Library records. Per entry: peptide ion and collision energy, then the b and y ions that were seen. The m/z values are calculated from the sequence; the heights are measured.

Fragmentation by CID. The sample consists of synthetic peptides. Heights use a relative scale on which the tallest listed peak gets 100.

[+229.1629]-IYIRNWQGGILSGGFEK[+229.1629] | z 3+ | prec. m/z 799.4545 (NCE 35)
1630.927/2% b12
1621.854/1% y13
1543.895/4% b11
1507.811/1% y12
1430.811/9% b10
1321.731/2% y11
1317.727/6% b9
1260.705/2% b8
1203.684/9% b7
1193.673/12% y10
1136.651/7% y9
1079.630/4% y8
1075.625/11% b6
1027.555/78% y16²⁺
1011.044/26% b16²⁺
966.546/42% y7
946.023/23% y15²⁺
889.546/19% b5
872.988/27% b14²⁺
853.462/83% y6
844.478/11% b13²⁺
815.967/31% b12²⁺
811.430/5% y13²⁺
775.503/11% b4
772.451/88% b11²⁺
766.430/100% y5
754.409/5% y12²⁺
715.909/57% b10²⁺
709.408/33% y4
661.369/4% y11²⁺
659.367/52% b9²⁺
652.387/21% y3
630.856/7% b8²⁺
619.402/14% b3
602.345/23% b7²⁺
597.340/2% y10²⁺
568.829/4% y9²⁺
540.319/1% y8²⁺
538.316/4% b6²⁺
506.318/14% b2
505.318/23% y2
445.276/7% b5²⁺
427.234/1% y6²⁺
388.255/5% b4²⁺
383.718/1% y5²⁺
376.276/40% y1
343.254/17% b1

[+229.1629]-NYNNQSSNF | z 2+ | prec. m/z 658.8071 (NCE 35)
1151.528/9% b8
1037.485/78% b7
973.401/4% y8
950.453/53% b6
863.421/100% b5
810.338/8% y7
735.362/20% b4
696.295/12% y6
621.319/24% b3
582.252/15% y5
507.276/12% b2
454.193/34% y4
367.161/15% y3
344.213/6% b1
280.129/34% y2

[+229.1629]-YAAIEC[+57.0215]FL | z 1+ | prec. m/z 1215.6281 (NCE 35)
1084.533/100% b7
937.465/55% b6
823.402/6% y7
777.434/75% b5
752.365/3% y6
648.392/47% b4
535.308/45% b3
464.271/36% b2
439.201/2% y3
393.234/11% b1

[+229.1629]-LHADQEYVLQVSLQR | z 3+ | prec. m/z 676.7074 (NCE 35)
1298.694/3% b9
1234.679/1% y10
1185.610/6% b8
1105.636/6% y9
1086.542/6% b7
942.573/17% y8
927.502/24% b14²⁺
923.478/6% b6
863.472/3% b13²⁺
843.505/51% y7
806.930/41% b12²⁺
794.436/4% b5
774.904/2% y13²⁺
763.414/82% b11²⁺
739.386/2% y12²⁺
730.421/49% y6
713.880/100% b10²⁺
666.377/7% b4
649.851/64% b9²⁺
617.843/4% y10²⁺
602.362/41% y5
593.309/77% b8²⁺
553.322/4% y9²⁺
551.350/3% b3
543.775/70% b7²⁺
503.294/60% y4
480.313/3% b2
471.790/2% y8²⁺
462.243/45% b6²⁺
422.256/3% y7²⁺
416.262/20% y3
397.722/7% b5²⁺
365.714/2% y6²⁺
343.254/2% b1
333.692/4% b4²⁺
303.178/8% y2
301.685/2% y5²⁺

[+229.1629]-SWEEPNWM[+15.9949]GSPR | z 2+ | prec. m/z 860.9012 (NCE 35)
1089.478/25% y9
960.436/75% y8
761.367/100% b4
632.324/75% b3

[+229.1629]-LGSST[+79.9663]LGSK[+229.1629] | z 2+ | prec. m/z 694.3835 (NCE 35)
1045.513/12% y8
1012.491/3% b8
988.491/3% y7
925.459/7% b7
901.459/2% y6
868.438/5% b6
814.427/2% y5
755.354/6% b5
633.413/100% y4
574.340/10% b4
520.329/38% y3
487.308/9% b3
463.308/13% y2
400.276/6% b2
376.276/16% y1
343.254/14% b1

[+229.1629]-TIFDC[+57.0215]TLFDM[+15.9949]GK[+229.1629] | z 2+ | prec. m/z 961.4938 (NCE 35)
1591.770/8% y11
1546.712/2% b11
1489.690/4% b10
1478.686/15% y10
1342.655/100% b9
1331.617/14% y9
1227.628/20% b8
1216.590/10% y8
1080.560/29% b7
1056.560/11% y7
967.476/9% b6
955.512/1% y6
866.428/23% b5
842.428/20% y5
796.389/1% y11²⁺
739.846/1% y10²⁺
706.397/33% b4
695.360/15% y4
608.799/2% y8²⁺
591.370/23% b3
580.333/53% y3
444.302/31% b2
433.297/14% y2
376.276/10% y1
331.218/14% b1

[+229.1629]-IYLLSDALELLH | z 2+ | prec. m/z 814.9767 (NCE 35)
1473.877/92% b11
1360.792/87% b10
1286.699/19% y11
1247.708/81% b9
1123.636/5% y10
1118.666/35% b8
1010.552/42% y9
1005.582/100% b7
934.545/65% b6
897.468/9% y8
819.518/11% b5
732.486/87% b4
695.409/20% y6
643.853/2% y11²⁺
624.372/31% y5
619.402/40% b3
511.287/6% y4
506.318/17% b2
382.245/8% y3
348.208/1% y6²⁺
343.254/23% b1
269.161/11% y2

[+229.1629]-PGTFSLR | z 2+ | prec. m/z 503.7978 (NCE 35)
832.477/48% b6
719.393/71% b5
680.373/15% y6
632.361/30% b4
623.351/6% y5
522.303/7% y4
485.292/100% b3
384.244/7% b2
375.235/8% y3
340.690/2% y6²⁺
327.223/1% b1
288.203/5% y2
175.119/32% y1

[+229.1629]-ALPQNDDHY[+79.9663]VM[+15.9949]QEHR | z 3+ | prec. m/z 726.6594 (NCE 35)
1462.656/1% b10
1363.588/1% b9
1310.498/1% y9
1195.471/2% y8
1120.558/3% b8
1058.412/14% y7
1002.430/21% b14²⁺
983.500/57% b7
939.385/6% y14²⁺
933.900/54% b13²⁺
882.843/13% y13²⁺
869.379/35% b12²⁺
868.473/56% b6
834.317/6% y12²⁺
815.383/26% y6
805.350/13% b11²⁺
770.288/8% y11²⁺
753.446/11% b5
731.832/13% b10²⁺
716.314/10% y5
713.266/2% y10²⁺
682.298/100% b9²⁺
655.753/30% y9²⁺
639.403/12% b4
598.239/33% y8²⁺
569.279/14% y4
560.783/32% b8²⁺
529.710/3% y7²⁺
511.344/1% b3
441.220/8% y3
414.291/34% b2
312.178/35% y2
301.207/13% b1